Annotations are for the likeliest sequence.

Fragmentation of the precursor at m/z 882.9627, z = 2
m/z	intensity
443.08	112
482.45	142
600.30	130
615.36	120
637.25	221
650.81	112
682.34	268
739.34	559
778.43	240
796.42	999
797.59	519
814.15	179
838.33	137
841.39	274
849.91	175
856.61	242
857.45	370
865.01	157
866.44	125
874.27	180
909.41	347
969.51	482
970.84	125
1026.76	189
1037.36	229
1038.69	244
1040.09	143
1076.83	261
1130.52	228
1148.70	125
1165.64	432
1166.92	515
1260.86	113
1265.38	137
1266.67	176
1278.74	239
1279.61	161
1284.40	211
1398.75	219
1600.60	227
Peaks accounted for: 682.34 [y6+], 739.34 [y7+ +G], 796.42 [y8+ +G], 909.41 [y9+ +L], 1165.64 [y11+ +QQ], 1278.74 [y12+ +L], 600.30 [b5+], 856.61 [b7+ +QQ], 969.51 [b8+ +L], 1398.75 [b13+], 778.43 [y8-H2O+], 838.33 [b7-H2O+], 1266.67 [b12-NH3+], 874.27 [p-H2O++], 797.59 [y8+ isotope], 1279.61 [y12+ isotope]
Top candidate: LMLELQQLGGTVDGYK 99%
Modifications: none; Molecular formula: C78H129N19O25S; Mass error: -1.1 ppm; Intensity explained: 53%; Bonds covered: 7 of 15; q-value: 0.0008; Observed mass: 1763.911 Da

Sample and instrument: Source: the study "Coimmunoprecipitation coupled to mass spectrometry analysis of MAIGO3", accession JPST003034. This sample is of Arabidopsis thaliana origin. Peptides were produced with trypsin as the protease. What were the spectra measured on? LTQ Orbitrap. Fragment tolerance: 0.5 m/z.